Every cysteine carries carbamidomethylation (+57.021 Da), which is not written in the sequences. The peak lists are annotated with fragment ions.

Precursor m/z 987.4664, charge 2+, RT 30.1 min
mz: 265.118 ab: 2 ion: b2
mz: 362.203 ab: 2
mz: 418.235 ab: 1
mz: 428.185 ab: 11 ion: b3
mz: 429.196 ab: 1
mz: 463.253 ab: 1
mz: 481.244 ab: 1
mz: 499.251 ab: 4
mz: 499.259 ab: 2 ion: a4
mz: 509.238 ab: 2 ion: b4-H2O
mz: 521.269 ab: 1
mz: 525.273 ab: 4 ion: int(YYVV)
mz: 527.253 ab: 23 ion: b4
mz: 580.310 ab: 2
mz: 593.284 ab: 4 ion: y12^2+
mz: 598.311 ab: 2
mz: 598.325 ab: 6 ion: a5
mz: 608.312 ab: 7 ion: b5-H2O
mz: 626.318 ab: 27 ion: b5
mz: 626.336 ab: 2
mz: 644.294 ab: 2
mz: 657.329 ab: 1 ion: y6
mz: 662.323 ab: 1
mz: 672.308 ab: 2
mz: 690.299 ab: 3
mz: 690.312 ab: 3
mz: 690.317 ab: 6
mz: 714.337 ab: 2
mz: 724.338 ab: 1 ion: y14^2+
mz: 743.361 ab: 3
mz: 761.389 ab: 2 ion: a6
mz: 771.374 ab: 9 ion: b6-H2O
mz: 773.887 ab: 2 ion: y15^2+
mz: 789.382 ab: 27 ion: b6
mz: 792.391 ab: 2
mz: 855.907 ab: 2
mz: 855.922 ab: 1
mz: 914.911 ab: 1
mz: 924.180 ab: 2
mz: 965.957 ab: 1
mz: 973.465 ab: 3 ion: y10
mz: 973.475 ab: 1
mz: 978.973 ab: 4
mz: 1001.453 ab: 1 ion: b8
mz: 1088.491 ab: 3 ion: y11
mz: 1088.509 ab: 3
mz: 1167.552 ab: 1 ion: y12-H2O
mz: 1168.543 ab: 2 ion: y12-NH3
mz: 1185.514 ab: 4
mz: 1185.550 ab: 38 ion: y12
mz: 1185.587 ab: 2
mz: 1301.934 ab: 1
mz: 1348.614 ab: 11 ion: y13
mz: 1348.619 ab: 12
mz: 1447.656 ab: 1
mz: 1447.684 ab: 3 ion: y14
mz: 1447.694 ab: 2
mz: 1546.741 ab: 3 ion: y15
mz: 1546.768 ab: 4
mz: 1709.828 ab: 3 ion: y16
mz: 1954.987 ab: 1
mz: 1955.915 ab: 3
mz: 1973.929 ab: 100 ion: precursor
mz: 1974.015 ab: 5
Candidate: TYYVVYPN(+0.98)GTTGHSTNAK, strong
Mods: deamidation on N8
Elemental formula: C88H128N22O30
Theoretical neutral mass: 1972.9167 Da
Precursor mass error: +0.8 ppm
Explained intensity: 76%
Bonds covered: 8 of 17
Measured neutral mass: 1972.918 Da

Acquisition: Sample: Chryseobacterium nematophagum. Experimental condition: material: culture supernatant (secreted proteins); genotype: wild type; time: overnight culture; extract: TCA precipitation. Proteolysis was carried out with trypsin. Measurements were performed with timsTOF HT as the instrument.